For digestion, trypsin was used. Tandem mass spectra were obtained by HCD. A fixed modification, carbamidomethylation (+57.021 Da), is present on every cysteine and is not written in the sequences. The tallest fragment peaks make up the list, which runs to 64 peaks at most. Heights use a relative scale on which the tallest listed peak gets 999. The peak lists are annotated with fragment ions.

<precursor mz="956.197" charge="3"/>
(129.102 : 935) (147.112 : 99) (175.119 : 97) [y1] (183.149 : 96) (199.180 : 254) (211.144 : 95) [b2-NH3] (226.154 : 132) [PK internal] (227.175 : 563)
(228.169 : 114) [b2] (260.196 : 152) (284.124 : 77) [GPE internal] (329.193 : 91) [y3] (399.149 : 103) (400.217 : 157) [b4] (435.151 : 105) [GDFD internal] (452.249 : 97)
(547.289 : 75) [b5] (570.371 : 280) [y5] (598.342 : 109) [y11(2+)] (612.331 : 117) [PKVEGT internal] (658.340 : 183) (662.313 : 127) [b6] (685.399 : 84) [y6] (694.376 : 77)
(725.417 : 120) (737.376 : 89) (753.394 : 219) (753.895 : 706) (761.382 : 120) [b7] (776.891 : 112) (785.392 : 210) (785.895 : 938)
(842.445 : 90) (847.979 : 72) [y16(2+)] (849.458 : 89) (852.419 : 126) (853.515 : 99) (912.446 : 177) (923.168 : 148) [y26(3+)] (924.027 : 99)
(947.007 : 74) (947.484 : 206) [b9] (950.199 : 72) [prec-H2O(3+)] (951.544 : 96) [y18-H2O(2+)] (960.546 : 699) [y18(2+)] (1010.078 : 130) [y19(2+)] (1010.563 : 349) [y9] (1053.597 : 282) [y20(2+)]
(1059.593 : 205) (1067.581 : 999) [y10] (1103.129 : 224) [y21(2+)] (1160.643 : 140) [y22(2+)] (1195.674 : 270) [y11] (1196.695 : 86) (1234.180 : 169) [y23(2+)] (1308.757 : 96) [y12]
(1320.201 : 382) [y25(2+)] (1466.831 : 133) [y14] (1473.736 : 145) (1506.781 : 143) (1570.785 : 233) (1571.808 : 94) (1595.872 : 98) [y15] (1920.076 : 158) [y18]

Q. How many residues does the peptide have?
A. Peptide length = 27 residues.

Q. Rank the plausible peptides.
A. VKGDFDVSVPKVEGTLKGPEVDLKGPR
Confidence in the match: 0.99